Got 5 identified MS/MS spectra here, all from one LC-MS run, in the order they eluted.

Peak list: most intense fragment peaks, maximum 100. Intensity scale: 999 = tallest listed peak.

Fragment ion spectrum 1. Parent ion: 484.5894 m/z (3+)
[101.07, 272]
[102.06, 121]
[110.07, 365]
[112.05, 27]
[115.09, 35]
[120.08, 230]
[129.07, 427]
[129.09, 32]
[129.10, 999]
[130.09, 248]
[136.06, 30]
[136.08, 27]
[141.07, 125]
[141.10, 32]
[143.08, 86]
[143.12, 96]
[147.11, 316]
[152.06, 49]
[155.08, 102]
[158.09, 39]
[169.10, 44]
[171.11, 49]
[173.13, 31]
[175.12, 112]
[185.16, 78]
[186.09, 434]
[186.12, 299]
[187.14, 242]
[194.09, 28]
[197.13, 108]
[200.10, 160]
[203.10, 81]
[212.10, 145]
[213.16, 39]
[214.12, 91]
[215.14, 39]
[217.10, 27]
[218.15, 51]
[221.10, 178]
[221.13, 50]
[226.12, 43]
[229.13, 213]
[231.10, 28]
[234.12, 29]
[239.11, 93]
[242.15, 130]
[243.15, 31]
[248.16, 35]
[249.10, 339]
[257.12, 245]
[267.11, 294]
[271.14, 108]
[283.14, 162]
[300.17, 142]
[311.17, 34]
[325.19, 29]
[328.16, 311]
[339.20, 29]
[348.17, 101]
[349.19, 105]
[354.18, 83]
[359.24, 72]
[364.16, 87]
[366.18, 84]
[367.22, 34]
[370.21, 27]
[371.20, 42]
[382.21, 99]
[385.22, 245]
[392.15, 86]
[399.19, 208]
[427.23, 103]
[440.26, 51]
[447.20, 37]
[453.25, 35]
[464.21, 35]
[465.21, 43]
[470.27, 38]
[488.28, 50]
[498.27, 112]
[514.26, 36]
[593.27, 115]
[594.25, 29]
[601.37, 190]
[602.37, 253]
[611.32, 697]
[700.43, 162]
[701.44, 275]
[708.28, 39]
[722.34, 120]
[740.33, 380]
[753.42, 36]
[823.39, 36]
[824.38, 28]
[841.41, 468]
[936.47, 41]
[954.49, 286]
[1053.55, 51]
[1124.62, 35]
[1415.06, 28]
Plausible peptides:
1) [Carbamyl]-GGAAVVITEPEHTK, probability 98%
Modifications: carbamylation on the N-terminus | Precursor mass error: +3.3 ppm | Protein match: Protein RCC2 (RCC2, Q9P258) | Organism: Homo sapiens
Interpreted peaks:
102.06	immonium E
110.07	immonium H
129.10	y1-H2O
130.09	y1-NH3
147.11	y1
200.10	internal GAA
242.15	internal AAV
248.16	y2
364.16	internal PEH
371.20	a5
385.22	y3
399.19	b5
470.27	a6
498.27	b6
514.26	y4
611.32	y5
722.34	y6-H2O
823.39	y7-H2O
824.38	y7-NH3
841.41	y7
936.47	y8-H2O
954.49	y8
1053.55	y9

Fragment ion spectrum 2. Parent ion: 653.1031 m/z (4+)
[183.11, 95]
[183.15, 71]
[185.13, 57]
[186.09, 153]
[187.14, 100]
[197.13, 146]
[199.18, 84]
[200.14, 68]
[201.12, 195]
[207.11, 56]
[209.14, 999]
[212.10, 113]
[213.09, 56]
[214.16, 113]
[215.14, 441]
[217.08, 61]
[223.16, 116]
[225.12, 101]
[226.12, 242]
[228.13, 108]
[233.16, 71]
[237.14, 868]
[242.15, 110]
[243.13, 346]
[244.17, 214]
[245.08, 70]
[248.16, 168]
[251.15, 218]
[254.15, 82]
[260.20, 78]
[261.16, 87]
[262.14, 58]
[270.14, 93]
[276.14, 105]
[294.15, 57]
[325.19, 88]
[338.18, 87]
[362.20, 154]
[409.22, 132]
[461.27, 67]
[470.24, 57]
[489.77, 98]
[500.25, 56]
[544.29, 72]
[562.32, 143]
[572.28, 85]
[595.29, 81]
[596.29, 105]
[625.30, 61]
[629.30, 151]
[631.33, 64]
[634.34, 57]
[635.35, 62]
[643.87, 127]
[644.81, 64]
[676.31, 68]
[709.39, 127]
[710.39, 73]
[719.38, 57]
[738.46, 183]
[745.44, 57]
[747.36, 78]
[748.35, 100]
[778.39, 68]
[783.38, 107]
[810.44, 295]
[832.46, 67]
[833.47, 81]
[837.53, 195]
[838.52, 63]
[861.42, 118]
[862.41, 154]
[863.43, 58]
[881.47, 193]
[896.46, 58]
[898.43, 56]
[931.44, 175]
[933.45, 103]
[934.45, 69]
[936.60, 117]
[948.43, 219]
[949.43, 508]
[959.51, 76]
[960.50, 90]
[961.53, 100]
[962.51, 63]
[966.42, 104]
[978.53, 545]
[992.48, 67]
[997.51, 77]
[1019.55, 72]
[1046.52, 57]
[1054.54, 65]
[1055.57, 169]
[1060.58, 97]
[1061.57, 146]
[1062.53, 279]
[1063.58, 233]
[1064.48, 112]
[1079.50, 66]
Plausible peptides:
1) HVTAYGPGLTHGVVNKPATFTVNTK, probability 99%
Modifications: none | Precursor mass error: +2.7 ppm | Protein match: Filamin-A (FLNA, P21333) | Organism: Homo sapiens
Interpreted peaks:
209.14	a2
212.10	internal GPG
237.14	b2
248.16	y2
270.14	internal PAT
325.19	internal GPGL
338.18	b3
362.20	y3
409.22	b4
461.27	y4
489.77	y9++
544.29	a5
562.32	y5
572.28	b5
596.29	b12++
629.30	b6
634.34	b19+++
709.39	y6
783.38	b8
810.44	y7
881.47	y8
896.46	b9
978.53	y9
997.51	b10
1019.55	y20++

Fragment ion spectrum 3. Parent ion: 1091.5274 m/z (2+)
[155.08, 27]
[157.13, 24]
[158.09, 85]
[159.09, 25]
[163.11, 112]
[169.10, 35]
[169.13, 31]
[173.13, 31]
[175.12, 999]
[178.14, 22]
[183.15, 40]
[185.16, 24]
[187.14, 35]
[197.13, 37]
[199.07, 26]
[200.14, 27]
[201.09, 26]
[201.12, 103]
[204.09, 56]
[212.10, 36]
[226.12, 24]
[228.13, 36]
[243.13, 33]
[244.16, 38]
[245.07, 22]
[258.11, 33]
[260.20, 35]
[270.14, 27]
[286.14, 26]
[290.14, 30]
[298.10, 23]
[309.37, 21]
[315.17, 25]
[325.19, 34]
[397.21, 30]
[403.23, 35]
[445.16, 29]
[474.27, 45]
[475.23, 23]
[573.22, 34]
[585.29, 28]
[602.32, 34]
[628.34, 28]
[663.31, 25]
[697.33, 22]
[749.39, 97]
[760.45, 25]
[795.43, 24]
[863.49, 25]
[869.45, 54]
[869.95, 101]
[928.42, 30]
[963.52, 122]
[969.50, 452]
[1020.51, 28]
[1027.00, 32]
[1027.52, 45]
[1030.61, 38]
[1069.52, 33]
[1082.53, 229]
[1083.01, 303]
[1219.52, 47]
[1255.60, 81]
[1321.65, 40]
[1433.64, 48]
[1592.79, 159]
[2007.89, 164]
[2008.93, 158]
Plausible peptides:
1) Q[Deamidated]DAEQPTRYETLFQALDR, probability 99%
Modifications: deamidation on Q1 | Precursor mass error: +2.9 ppm | Protein match: Mitochondrial adenyl nucleotide antiporter SLC25A24 (SLC25A24, Q6NUK1) | Organism: Homo sapiens
Interpreted peaks:
158.09	y1-NH3
175.12	y1
201.09	internal AE
226.12	internal QP
245.07	b2
258.11	internal EQ
290.14	y2
298.10	b3-H2O
403.23	y3
445.16	b4
474.27	y4
573.22	b5
585.29	y5-NH3
602.32	y5
749.39	y6
869.45	y14++
869.95	y14++ 13C
963.52	y8
969.50	y16++
1027.00	y17++
1082.53	precursor-H2O++
1083.01	precursor-NH3++
1219.52	b10
1433.64	b12
1592.79	y13-NH3

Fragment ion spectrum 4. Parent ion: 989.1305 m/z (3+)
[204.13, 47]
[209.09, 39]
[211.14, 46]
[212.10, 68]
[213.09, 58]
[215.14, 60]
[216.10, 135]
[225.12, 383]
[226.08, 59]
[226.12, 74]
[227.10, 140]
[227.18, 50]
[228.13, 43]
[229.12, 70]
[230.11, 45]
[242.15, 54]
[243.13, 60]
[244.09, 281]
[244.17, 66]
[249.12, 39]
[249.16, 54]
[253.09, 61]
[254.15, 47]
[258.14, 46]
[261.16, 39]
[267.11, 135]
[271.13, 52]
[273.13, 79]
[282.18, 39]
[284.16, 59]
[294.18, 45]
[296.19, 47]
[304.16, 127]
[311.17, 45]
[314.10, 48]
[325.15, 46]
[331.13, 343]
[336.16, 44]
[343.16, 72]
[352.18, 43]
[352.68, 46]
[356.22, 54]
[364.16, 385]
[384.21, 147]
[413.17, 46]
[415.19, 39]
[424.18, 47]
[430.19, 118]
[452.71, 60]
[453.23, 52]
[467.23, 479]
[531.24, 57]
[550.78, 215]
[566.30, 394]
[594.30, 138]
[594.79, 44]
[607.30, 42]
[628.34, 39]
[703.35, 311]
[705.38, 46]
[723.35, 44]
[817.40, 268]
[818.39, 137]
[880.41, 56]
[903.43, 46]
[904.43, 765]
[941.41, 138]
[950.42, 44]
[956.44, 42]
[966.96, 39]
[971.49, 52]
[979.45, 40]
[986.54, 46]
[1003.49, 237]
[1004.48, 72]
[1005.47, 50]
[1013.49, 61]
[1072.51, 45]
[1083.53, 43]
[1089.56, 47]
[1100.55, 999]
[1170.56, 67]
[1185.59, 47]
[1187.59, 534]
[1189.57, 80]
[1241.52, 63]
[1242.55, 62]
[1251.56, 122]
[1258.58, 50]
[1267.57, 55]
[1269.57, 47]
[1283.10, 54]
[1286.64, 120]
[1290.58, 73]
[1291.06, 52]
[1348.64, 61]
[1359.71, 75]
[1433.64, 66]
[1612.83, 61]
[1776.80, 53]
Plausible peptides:
1) [Carbamyl]-LIC[Carbamidomethyl]SISNEVPEHPC[Carbamidomethyl]VSPVSNHVYER, probability 90%
Modifications: carbamylation on the N-terminus, carbamidomethylation on C3 and carbamidomethylation on C14 | Precursor mass error: -5.4 ppm | Protein match: Pre-mRNA-processing factor 19 (PRPF19, Q9UMS4) | Organism: Homo sapiens
Interpreted peaks:
209.09	internal PE-H2O
216.10	internal NE-CO
226.08	internal NE-H2O
227.10	internal PE
229.12	internal EV
244.09	internal NE
267.11	internal EH
284.16	internal VSP
304.16	y2
325.15	internal NEV-H2O
331.13	internal SNE
343.16	internal NEV
352.18	y5++
364.16	internal PEH
430.19	internal SNEV
452.71	y7++
467.23	y3
550.78	y9++
566.30	y4
594.30	y10++
703.35	y5
817.40	y6
904.43	y7
1003.49	y8
1083.53	y9-NH3
1100.55	y9
1170.56	y10-NH3
1187.59	y10
1286.64	y11

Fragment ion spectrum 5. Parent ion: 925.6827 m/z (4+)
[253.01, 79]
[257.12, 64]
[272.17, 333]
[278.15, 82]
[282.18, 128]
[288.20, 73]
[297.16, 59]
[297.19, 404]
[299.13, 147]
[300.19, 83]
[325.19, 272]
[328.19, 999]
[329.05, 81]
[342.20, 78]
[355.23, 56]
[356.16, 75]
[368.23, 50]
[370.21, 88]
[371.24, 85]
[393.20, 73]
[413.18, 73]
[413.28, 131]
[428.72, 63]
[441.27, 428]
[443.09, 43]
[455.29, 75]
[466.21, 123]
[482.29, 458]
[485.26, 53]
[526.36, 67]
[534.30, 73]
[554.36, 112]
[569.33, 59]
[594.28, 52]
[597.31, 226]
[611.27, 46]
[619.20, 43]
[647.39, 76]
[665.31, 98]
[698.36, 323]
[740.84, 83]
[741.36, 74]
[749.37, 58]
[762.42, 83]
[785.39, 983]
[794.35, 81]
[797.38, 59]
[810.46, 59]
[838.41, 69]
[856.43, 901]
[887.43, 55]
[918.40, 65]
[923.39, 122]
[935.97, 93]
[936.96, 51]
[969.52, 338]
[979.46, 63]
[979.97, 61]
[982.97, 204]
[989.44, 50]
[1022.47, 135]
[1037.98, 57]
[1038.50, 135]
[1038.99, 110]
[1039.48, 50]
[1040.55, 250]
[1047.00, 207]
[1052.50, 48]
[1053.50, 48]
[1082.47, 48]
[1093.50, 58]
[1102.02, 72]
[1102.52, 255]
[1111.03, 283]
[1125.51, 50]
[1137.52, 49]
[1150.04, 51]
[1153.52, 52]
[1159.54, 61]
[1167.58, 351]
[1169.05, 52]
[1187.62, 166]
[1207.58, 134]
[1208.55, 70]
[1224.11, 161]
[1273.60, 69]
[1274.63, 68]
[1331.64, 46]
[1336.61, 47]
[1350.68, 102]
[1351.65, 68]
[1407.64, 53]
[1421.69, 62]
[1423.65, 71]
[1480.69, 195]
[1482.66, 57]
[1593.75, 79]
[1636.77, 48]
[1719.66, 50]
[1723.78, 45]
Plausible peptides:
1) AGGGGSC[Carbamidomethyl]DPLAPAGVPC[Carbamidomethyl]AFSPHSQAYFALASTDGHLR, probability 90%
Modifications: carbamidomethylation on C7 and carbamidomethylation on C17 | Precursor mass error: +0.6 ppm | Protein match: WD repeat-containing protein 43 (WDR43, Q15061) | Organism: Homo sapiens
Interpreted peaks:
282.18	internal PLA
288.20	y2
297.16	internal APAG
325.19	internal PAGV
393.20	y7++
428.72	y8++
482.29	y4
485.26	y9++
597.31	y5
698.36	y6
785.39	y7
838.41	y8-H2O
856.43	y8
887.43	y16++
935.97	y17++
969.52	y9
1040.55	y10
1159.54	y21-H2O++
1187.62	y11
1208.55	y22-NH3++
1350.68	y12

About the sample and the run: The sample was prepared from Homo sapiens. The sample: material: cell line; strain: COV318. Ion dissociation was performed by HCD.